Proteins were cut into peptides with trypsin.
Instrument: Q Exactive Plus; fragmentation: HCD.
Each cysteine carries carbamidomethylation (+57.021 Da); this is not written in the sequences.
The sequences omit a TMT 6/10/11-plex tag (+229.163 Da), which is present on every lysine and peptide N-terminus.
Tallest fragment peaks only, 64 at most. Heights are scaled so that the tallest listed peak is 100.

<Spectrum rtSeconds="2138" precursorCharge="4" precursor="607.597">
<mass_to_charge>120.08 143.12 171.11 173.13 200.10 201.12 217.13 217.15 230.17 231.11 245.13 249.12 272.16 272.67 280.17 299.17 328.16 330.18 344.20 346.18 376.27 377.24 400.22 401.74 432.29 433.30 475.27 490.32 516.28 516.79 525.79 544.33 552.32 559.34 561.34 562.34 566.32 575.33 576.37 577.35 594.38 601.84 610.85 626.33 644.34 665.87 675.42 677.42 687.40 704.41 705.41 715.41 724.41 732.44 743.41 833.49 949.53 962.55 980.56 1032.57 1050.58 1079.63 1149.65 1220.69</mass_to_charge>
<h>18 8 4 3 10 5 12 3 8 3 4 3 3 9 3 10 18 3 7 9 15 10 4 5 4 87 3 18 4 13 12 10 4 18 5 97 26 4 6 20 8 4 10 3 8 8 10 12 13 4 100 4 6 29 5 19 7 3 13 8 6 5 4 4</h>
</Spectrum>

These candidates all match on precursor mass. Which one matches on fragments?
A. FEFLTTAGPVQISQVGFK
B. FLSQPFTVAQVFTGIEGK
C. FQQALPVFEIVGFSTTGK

Candidate B, FLSQPFTVAQVFTGIEGK. Matched b and y ions per candidate: 2 for A, 17 for B and 4 for C.

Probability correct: 99%
Fragment matches:
120.08 → imm. F
143.12 → internal VA-CO
171.11 → internal VA
173.13 → internal LS-CO
200.10 → internal AQ
201.12 → internal LS
217.13 → internal PF-CO
217.15 → y2^2+
230.17 → tag ion
231.11 → internal FT-H2O
245.13 → internal PF
249.12 → internal FT
272.16 → internal TVA
272.67 → y3-H2O^2+
299.17 → internal VAQ
328.16 → internal PFT-H2O
346.18 → internal PFT
376.27 → y1
377.24 → b1
400.22 → internal TVAQ
433.30 → y2
490.32 → b2
516.28 → internal PFTVA
544.33 → y3-H2O
559.34 → b3-H2O
562.34 → y3
577.35 → b3
644.34 → internal PFTVAQ
675.42 → y4
677.42 → a4
687.40 → b4-H2O
705.41 → b4
732.44 → y5
833.49 → y6
949.53 → b6
962.55 → y7-H2O
980.56 → y7
1032.57 → b7-H2O
1050.58 → b7
1079.63 → y8
1149.65 → b8
1220.69 → b9